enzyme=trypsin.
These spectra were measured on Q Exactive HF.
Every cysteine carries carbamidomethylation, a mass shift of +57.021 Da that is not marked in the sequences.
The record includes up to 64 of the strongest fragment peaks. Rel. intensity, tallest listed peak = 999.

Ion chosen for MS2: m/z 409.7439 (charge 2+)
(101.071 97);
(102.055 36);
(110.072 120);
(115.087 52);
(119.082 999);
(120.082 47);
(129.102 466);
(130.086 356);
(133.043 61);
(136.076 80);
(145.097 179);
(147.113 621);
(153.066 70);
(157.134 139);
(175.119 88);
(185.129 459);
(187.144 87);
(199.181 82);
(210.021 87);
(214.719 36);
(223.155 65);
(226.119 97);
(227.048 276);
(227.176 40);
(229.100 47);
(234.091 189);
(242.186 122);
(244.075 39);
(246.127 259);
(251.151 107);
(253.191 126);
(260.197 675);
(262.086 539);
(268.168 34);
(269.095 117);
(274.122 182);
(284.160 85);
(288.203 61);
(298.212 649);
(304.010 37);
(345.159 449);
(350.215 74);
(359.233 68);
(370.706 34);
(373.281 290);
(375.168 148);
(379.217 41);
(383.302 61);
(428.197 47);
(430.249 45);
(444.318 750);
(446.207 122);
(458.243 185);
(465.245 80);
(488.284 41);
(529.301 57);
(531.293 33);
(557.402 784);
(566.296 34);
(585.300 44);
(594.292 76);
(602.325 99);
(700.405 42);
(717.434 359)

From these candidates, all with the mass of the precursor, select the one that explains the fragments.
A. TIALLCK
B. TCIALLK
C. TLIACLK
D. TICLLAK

B, that is, TCIALLK.

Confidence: 0.99
Marked peaks: 129.10 -> y1-H2O | 130.09 -> y1-NH3 | 133.04 -> immonium C(cam) | 147.11 -> y1 | 157.13 -> internal IA-CO | 185.13 -> internal IA | 199.18 -> internal LL-CO | 227.18 -> internal LL | 234.09 -> a2 | 242.19 -> y2-H2O | 244.08 -> b2-H2O | 246.13 -> internal CI-CO | 260.20 -> y2 | 262.09 -> b2 | 274.12 -> internal CI | 298.21 -> internal IAL | 345.16 -> internal CIA | 373.28 -> y3 | 375.17 -> b3 | 428.20 -> b4-H2O | 444.32 -> y4 | 446.21 -> b4 | 458.24 -> internal CIAL | 557.40 -> y5 | 700.41 -> y6-NH3 | 717.43 -> y6